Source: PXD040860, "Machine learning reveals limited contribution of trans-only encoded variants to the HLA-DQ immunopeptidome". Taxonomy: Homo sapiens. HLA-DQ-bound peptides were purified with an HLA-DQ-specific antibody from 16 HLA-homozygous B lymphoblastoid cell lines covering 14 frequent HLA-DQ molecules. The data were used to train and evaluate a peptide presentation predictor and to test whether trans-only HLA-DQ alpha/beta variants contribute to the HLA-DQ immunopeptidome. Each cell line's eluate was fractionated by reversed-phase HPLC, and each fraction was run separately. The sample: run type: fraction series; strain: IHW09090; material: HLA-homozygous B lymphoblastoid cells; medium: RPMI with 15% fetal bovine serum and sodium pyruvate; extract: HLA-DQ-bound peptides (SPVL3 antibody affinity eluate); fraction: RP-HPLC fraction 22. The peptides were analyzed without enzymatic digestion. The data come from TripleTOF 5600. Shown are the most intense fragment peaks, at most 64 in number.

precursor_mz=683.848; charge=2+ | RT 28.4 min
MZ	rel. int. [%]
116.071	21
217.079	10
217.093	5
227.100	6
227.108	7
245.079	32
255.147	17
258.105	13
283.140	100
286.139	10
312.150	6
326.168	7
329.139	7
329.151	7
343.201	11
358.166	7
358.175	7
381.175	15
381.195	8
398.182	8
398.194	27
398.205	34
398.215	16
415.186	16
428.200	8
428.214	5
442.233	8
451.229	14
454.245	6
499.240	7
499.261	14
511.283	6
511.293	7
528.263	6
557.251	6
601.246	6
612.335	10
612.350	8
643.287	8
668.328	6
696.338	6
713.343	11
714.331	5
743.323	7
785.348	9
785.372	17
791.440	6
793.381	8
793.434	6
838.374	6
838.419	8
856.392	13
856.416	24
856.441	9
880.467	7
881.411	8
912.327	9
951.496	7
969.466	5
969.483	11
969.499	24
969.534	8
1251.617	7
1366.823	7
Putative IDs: {"DEIGLDAAALPGQP": 0.99}
Modified residues: none; Calculated mass: 1365.6776 Da; Explained intensity: 46%; Bonds covered: 10 of 13; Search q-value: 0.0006; Protein match: Amino acid transporter heavy chain SLC3A2 (SLC3A2, P08195); Location: 470-483; Species: Homo sapiens; Precursor neutral mass: 1365.681 Da
Assigned peaks: 116.071: y1, 398.205: y4, 511.283: y5, 245.079: b2, 358.166: b3, 415.186: b4, 528.263: b5, 643.287: b6, 714.331: b7, 785.372: b8, 856.416: b9, 969.483: b10, 1251.617: b13, 227.100: y2-NH3, 283.140: y3-H2O, 381.175: y4-NH3, 951.496: b10-H2O, 217.079: a2, 286.139: int. GLD